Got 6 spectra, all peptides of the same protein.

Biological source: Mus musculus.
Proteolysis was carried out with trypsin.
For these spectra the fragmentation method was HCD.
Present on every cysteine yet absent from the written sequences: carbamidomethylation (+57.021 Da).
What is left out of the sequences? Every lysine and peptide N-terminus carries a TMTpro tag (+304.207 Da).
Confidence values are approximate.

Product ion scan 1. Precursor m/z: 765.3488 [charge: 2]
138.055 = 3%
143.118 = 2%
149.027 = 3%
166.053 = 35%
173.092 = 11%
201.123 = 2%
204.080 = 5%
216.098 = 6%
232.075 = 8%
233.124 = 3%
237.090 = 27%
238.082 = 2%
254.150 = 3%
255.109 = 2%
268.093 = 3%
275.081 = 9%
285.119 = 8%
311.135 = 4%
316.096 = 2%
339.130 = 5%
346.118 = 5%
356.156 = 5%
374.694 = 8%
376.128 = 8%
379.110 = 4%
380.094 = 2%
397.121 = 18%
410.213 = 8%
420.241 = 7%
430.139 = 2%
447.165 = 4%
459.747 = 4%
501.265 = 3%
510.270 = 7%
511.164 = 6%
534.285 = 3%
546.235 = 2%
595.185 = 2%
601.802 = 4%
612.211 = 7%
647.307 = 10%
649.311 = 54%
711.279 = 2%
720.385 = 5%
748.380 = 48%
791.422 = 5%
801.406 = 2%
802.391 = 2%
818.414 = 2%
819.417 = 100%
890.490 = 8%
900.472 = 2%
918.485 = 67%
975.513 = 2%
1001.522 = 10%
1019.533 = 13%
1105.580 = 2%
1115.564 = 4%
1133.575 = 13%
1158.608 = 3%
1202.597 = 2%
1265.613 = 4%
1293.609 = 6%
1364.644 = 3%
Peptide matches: {"DNDVAVTNCAM(+15.99)": "99%"}
Fragment ions:
138.055 = 3% ?
143.118 = 2% ?
149.027 = 3% ?
166.053 = 35% y1
173.092 = 11% y2-CH4SO
201.123 = 2% VT internal
204.080 = 5% CA-CO internal
216.098 = 6% TN internal
232.075 = 8% CA internal
233.124 = 3% ?
237.090 = 27% y2
238.082 = 2% ?
254.150 = 3% ?
255.109 = 2% ?
268.093 = 3% ?
275.081 = 9% NC internal
285.119 = 8% ?
311.135 = 4% ?
316.096 = 2% ?
339.130 = 5% ?
346.118 = 5% NCA internal
356.156 = 5% ?
374.694 = 8% ?
376.128 = 8% TNC internal
379.110 = 4% y3-H2O
380.094 = 2% ?
397.121 = 18% y3
410.213 = 8% ?
420.241 = 7% b1
430.139 = 2% ?
447.165 = 4% y4-CH4SO
459.747 = 4% ?
501.265 = 3% ?
510.270 = 7% ?
511.164 = 6% y4
534.285 = 3% b2
546.235 = 2% ?
595.185 = 2% y5-NH3
601.802 = 4% ?
612.211 = 7% y5
647.307 = 10% ?
649.311 = 54% b3
711.279 = 2% y6
720.385 = 5% a4
748.380 = 48% b4
791.422 = 5% a5
801.406 = 2% b5-H2O
802.391 = 2% b5-NH3
818.414 = 2% ?
819.417 = 100% b5
890.490 = 8% a6
900.472 = 2% b6-H2O
918.485 = 67% b6
975.513 = 2% ?
1001.522 = 10% b7-H2O
1019.533 = 13% b7
1105.580 = 2% a8
1115.564 = 4% b8-H2O
1133.575 = 13% b8
1158.608 = 3% ?
1202.597 = 2% ?
1265.613 = 4% a9
1293.609 = 6% b9
1364.644 = 3% b10

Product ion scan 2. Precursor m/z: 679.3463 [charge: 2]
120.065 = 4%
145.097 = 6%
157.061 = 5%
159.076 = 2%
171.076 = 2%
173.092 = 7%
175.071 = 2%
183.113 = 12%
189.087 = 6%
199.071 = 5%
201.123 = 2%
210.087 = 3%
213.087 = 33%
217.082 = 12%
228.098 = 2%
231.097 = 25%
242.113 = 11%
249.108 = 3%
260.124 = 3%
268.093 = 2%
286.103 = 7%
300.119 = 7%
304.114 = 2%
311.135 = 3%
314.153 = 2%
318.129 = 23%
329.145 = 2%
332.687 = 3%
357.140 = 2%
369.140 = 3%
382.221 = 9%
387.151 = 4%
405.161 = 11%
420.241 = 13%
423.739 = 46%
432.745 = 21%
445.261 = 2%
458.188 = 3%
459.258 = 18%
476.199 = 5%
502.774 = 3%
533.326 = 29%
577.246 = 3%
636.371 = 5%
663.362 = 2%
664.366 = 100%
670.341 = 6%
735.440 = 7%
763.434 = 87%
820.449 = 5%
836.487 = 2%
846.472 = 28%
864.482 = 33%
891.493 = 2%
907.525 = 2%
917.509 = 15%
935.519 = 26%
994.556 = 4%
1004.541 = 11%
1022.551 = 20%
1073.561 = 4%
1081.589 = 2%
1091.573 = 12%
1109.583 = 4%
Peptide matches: {"DLMVTASSET": "99%"}
Fragment ions:
120.065 = 4% y1
145.097 = 6% TA-CO internal
157.061 = 5% SS-H2O internal
159.076 = 2% AS internal
171.076 = 2% ?
173.092 = 7% TA internal
175.071 = 2% SS internal
183.113 = 12% VT-H2O internal
189.087 = 6% SE-CO internal
199.071 = 5% SE-H2O internal
201.123 = 2% VT internal
210.087 = 3% ?
213.087 = 33% ?
217.082 = 12% SE internal
228.098 = 2% ?
231.097 = 25% y2-H2O
242.113 = 11% TAS-H2O internal
249.108 = 3% y2
260.124 = 3% TAS internal
268.093 = 2% ?
286.103 = 7% SSE-H2O internal
300.119 = 7% ?
304.114 = 2% SSE internal
311.135 = 3% ?
314.153 = 2% ?
318.129 = 23% y3-H2O
329.145 = 2% ?
332.687 = 3% ?
357.140 = 2% ?
369.140 = 3% ?
382.221 = 9% ?
387.151 = 4% ?
405.161 = 11% y4-H2O
420.241 = 13% b1
423.739 = 46% ?
432.745 = 21% ?
445.261 = 2% ?
458.188 = 3% ?
459.258 = 18% ?
476.199 = 5% y5-H2O
502.774 = 3% ?
533.326 = 29% b2
577.246 = 3% y6-H2O
636.371 = 5% a3
663.362 = 2% ?
664.366 = 100% b3
670.341 = 6% p-H2O^2
735.440 = 7% a4
763.434 = 87% b4
820.449 = 5% ?
836.487 = 2% a5
846.472 = 28% b5-H2O
864.482 = 33% b5
891.493 = 2% ?
907.525 = 2% a6
917.509 = 15% b6-H2O
935.519 = 26% b6
994.556 = 4% a7
1004.541 = 11% b7-H2O
1022.551 = 20% b7
1073.561 = 4% ?
1081.589 = 2% a8
1091.573 = 12% b8-H2O
1109.583 = 4% b8

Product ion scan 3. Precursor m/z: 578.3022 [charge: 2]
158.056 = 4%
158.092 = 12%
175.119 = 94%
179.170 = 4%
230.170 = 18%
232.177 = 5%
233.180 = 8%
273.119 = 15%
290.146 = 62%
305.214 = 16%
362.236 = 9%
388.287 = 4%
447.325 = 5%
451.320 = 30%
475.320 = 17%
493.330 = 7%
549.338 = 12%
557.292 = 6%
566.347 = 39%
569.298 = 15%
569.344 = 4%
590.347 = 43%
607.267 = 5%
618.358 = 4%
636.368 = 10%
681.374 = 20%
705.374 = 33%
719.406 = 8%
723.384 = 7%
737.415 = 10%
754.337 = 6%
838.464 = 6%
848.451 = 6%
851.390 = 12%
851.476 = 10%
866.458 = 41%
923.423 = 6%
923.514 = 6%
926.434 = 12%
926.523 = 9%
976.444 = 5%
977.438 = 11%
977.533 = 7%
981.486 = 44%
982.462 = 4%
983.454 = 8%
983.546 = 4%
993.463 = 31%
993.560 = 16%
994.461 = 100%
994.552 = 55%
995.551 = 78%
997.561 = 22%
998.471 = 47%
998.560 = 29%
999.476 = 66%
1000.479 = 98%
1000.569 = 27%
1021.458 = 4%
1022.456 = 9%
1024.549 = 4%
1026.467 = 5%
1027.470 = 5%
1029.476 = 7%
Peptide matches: {"PFSTEDR": "99%"}
Fragment ions:
158.056 = 4% ?
158.092 = 12% y1-NH3
175.119 = 94% y1
179.170 = 4% ?
230.170 = 18% ?
232.177 = 5% ?
233.180 = 8% ?
273.119 = 15% y2-NH3
290.146 = 62% y2
305.214 = 16% tag ion
362.236 = 9% ?
388.287 = 4% ?
447.325 = 5% ?
451.320 = 30% ?
475.320 = 17% ?
493.330 = 7% ?
549.338 = 12% b2
557.292 = 6% ?
566.347 = 39% ?
569.298 = 15% p-H2O^2
569.344 = 4% ?
590.347 = 43% ?
607.267 = 5% y5
618.358 = 4% b3-H2O
636.368 = 10% b3
681.374 = 20% ?
705.374 = 33% ?
719.406 = 8% b4-H2O
723.384 = 7% ?
737.415 = 10% b4
754.337 = 6% y6
838.464 = 6% a5
848.451 = 6% b5-H2O
851.390 = 12% ?
851.476 = 10% ?
866.458 = 41% b5
923.423 = 6% ?
923.514 = 6% ?
926.434 = 12% ?
926.523 = 9% ?
976.444 = 5% ?
977.438 = 11% ?
977.533 = 7% ?
981.486 = 44% b6
982.462 = 4% ?
983.454 = 8% ?
983.546 = 4% ?
993.463 = 31% ?
993.560 = 16% ?
994.461 = 100% ?
994.552 = 55% ?
995.551 = 78% ?
997.561 = 22% ?
998.471 = 47% ?
998.560 = 29% ?
999.476 = 66% ?
1000.479 = 98% ?
1000.569 = 27% ?
1021.458 = 4% ?
1022.456 = 9% ?
1024.549 = 4% ?
1026.467 = 5% ?
1027.470 = 5% ?
1029.476 = 7% ?

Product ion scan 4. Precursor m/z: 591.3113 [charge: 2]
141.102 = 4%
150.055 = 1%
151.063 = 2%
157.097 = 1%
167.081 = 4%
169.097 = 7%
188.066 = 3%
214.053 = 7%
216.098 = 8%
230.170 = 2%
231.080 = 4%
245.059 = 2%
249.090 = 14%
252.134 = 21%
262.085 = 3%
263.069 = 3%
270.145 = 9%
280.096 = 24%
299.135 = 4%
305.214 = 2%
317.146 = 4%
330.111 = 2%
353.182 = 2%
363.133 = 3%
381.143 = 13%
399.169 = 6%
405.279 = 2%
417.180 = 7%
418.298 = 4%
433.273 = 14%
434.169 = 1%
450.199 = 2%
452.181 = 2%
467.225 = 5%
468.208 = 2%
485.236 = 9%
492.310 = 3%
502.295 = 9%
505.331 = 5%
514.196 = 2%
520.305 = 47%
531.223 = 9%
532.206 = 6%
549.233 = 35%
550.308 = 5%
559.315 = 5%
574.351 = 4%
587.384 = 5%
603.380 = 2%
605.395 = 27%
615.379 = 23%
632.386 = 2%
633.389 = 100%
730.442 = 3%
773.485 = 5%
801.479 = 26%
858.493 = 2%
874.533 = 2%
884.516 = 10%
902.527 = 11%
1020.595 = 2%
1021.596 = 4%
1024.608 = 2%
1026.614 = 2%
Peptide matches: {"QSIPATM(+15.99)N": "99%"}
Fragment ions:
141.102 = 4% PA-CO internal
150.055 = 1% ?
151.063 = 2% ?
157.097 = 1% ?
167.081 = 4% ?
169.097 = 7% PA internal
188.066 = 3% ?
214.053 = 7% ?
216.098 = 8% y2-CH4SO
230.170 = 2% ?
231.080 = 4% TM(+15.99)-H2O internal
245.059 = 2% ?
249.090 = 14% TM(+15.99) internal
252.134 = 21% PAT-H2O internal
262.085 = 3% y2-H2O
263.069 = 3% y2-NH3
270.145 = 9% PAT internal
280.096 = 24% y2
299.135 = 4% ?
305.214 = 2% tag ion
317.146 = 4% y3-CH4SO
330.111 = 2% ?
353.182 = 2% ?
363.133 = 3% y3-H2O
381.143 = 13% y3
399.169 = 6% ?
405.279 = 2% a1
417.180 = 7% PATM(+15.99) internal
418.298 = 4% ?
433.273 = 14% b1
434.169 = 1% y4-H2O
450.199 = 2% ?
452.181 = 2% y4
467.225 = 5% ?
468.208 = 2% ?
485.236 = 9% y5-CH4SO
492.310 = 3% a2
502.295 = 9% b2-H2O
505.331 = 5% ?
514.196 = 2% ?
520.305 = 47% b2
531.223 = 9% y5-H2O
532.206 = 6% y5-NH3
549.233 = 35% y5
550.308 = 5% ?
559.315 = 5% p-CH4SO^2
574.351 = 4% ?
587.384 = 5% ?
603.380 = 2% ?
605.395 = 27% a3
615.379 = 23% b3-H2O
632.386 = 2% ?
633.389 = 100% b3
730.442 = 3% b4
773.485 = 5% a5
801.479 = 26% b5
858.493 = 2% ?
874.533 = 2% a6
884.516 = 10% b6-H2O
902.527 = 11% b6
1020.595 = 2% ?
1021.596 = 4% ?
1024.608 = 2% ?
1026.614 = 2% ?

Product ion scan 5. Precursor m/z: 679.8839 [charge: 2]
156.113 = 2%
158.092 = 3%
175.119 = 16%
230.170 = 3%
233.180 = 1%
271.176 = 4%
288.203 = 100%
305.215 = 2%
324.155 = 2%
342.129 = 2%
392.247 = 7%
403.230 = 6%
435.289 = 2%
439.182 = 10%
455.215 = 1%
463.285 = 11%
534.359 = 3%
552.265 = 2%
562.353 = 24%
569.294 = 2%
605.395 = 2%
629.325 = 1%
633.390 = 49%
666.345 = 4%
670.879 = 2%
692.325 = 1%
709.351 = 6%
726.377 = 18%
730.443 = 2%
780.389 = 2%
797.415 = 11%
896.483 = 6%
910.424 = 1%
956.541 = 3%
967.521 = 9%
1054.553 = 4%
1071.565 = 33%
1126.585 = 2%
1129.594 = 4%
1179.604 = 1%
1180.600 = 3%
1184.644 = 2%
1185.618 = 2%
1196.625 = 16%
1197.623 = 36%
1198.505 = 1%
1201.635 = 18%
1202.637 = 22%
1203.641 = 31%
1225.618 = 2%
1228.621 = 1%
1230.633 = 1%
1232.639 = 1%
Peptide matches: {"SAVAPPEDLR": "99%"}
Fragment ions:
156.113 = 2% ?
158.092 = 3% y1-NH3
175.119 = 16% y1
230.170 = 3% ?
233.180 = 1% ?
271.176 = 4% y2-NH3
288.203 = 100% y2
305.215 = 2% tag ion
324.155 = 2% PPE internal
342.129 = 2% PED internal
392.247 = 7% b1
403.230 = 6% y3
435.289 = 2% a2
439.182 = 10% PPED internal
455.215 = 1% PEDL internal
463.285 = 11% b2
534.359 = 3% a3
552.265 = 2% PPEDL internal
562.353 = 24% b3
569.294 = 2% ?
605.395 = 2% a4
629.325 = 1% y5
633.390 = 49% b4
666.345 = 4% ?
670.879 = 2% p-H2O^2
692.325 = 1% ?
709.351 = 6% y6-NH3
726.377 = 18% y6
730.443 = 2% b5
780.389 = 2% y7-NH3
797.415 = 11% y7
896.483 = 6% y8
910.424 = 1% ?
956.541 = 3% b7
967.521 = 9% y9
1054.553 = 4% ?
1071.565 = 33% b8
1126.585 = 2% ?
1129.594 = 4% ?
1179.604 = 1% ?
1180.600 = 3% ?
1184.644 = 2% b9
1185.618 = 2% ?
1196.625 = 16% ?
1197.623 = 36% ?
1198.505 = 1% ?
1201.635 = 18% ?
1202.637 = 22% ?
1203.641 = 31% ?
1225.618 = 2% ?
1228.621 = 1% ?
1230.633 = 1% ?
1232.639 = 1% ?

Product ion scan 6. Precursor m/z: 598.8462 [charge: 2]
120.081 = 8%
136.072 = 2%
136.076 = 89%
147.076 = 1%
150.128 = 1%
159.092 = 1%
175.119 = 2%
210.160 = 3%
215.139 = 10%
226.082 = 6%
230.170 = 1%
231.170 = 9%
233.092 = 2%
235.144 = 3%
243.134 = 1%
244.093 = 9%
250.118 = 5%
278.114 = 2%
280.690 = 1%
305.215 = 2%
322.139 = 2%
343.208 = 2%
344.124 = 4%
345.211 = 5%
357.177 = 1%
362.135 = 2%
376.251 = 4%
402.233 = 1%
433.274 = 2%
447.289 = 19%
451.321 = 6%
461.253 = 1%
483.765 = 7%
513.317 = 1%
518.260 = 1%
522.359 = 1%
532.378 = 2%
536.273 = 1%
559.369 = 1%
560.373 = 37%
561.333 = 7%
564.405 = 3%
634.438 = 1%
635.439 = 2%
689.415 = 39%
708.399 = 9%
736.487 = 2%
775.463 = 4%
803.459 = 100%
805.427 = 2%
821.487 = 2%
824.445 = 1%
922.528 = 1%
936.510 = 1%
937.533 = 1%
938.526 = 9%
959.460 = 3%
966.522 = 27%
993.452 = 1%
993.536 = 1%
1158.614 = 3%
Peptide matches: {"AAIENYVL": "99%"}
Fragment ions:
120.081 = 8% ?
136.072 = 2% ?
136.076 = 89% Y immonium
147.076 = 1% ?
150.128 = 1% ?
159.092 = 1% ?
175.119 = 2% ?
210.160 = 3% ?
215.139 = 10% IE-CO internal
226.082 = 6% EN-H2O internal
230.170 = 1% ?
231.170 = 9% y2
233.092 = 2% ?
235.144 = 3% ?
243.134 = 1% IE internal
244.093 = 9% EN internal
250.118 = 5% NY-CO internal
278.114 = 2% NY internal
280.690 = 1% ?
305.215 = 2% tag ion
322.139 = 2% ?
343.208 = 2% ?
344.124 = 4% ?
345.211 = 5% ?
357.177 = 1% IEN internal
362.135 = 2% ?
376.251 = 4% b1
402.233 = 1% ?
433.274 = 2% ?
447.289 = 19% b2
451.321 = 6% ?
461.253 = 1% ?
483.765 = 7% ?
513.317 = 1% ?
518.260 = 1% ?
522.359 = 1% ?
532.378 = 2% a3
536.273 = 1% ?
559.369 = 1% ?
560.373 = 37% b3
561.333 = 7% ?
564.405 = 3% ?
634.438 = 1% ?
635.439 = 2% ?
689.415 = 39% b4
708.399 = 9% ?
736.487 = 2% ?
775.463 = 4% a5
803.459 = 100% b5
805.427 = 2% ?
821.487 = 2% ?
824.445 = 1% ?
922.528 = 1% ?
936.510 = 1% ?
937.533 = 1% ?
938.526 = 9% a6
959.460 = 3% ?
966.522 = 27% b6
993.452 = 1% ?
993.536 = 1% ?
1158.614 = 3% ?

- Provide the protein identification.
  Tenascin-R (Tnr, Q8BYI9).

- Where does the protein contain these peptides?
  SAVAPPEDLR (324-333), QSIPATMN (674-681), DLMVTASSET (691-700), AAIENYVL (1066-1073), PFSTEDR (1275-1281), DNDVAVTNCAM (1282-1292).

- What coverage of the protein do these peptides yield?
  Coverage: 54 of 1358 residues, 4%.